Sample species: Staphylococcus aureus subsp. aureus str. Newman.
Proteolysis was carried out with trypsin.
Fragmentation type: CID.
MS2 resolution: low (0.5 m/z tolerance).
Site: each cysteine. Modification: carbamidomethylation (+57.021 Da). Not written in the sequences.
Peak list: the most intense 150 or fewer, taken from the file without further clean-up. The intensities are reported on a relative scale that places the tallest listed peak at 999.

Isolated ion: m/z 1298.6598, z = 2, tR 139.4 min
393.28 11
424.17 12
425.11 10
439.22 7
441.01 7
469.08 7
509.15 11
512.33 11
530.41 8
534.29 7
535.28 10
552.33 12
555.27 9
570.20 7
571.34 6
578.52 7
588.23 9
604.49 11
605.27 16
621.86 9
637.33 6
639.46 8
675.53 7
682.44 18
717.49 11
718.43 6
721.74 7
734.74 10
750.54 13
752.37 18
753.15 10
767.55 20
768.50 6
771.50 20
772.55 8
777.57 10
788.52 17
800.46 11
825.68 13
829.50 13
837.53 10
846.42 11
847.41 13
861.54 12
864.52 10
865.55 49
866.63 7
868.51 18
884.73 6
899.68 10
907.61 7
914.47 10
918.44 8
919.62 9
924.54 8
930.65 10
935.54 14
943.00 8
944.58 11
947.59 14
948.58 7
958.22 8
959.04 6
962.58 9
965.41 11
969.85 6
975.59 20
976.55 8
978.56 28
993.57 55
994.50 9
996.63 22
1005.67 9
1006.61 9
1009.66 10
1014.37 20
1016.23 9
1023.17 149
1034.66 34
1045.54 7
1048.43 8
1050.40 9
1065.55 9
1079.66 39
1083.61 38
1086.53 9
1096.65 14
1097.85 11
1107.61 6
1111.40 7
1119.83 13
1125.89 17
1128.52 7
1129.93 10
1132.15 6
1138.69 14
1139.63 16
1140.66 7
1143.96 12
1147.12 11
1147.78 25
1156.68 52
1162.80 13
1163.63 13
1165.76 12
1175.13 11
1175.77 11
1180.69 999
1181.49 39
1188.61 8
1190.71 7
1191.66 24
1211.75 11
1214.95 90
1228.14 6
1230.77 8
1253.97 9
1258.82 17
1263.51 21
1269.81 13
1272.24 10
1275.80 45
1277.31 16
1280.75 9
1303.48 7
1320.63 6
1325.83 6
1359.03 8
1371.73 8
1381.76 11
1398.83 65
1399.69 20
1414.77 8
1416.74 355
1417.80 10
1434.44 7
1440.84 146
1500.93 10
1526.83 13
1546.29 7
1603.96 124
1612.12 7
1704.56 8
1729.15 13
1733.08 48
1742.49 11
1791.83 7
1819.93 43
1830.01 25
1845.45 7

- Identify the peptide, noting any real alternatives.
  FYQLPQSEYFLPSQTNFIFVK
Probability: 99%

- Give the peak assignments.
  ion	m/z
y6	767.55
y8	996.63
y9	1083.61
y10	1180.69
y12	1440.84
y13	1603.96
y14	1733.08
y15	1819.93
y17++	1023.17
y18++	1079.66
b8	993.57
b9	1156.68
b11	1416.74
b15	1830.01
y8-H2O	978.56
y11-H2O	1275.80
b8-H2O	975.59
b11-H2O	1398.83
y6 isotope	768.50
b8 isotope	994.50
y10 isotope	1181.49
b11 isotope	1417.80

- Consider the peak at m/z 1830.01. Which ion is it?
  m/z 1830.01 is due to b15, that is, the first 15 residues (FYQLPQSEYFLPSQT), charge 1+.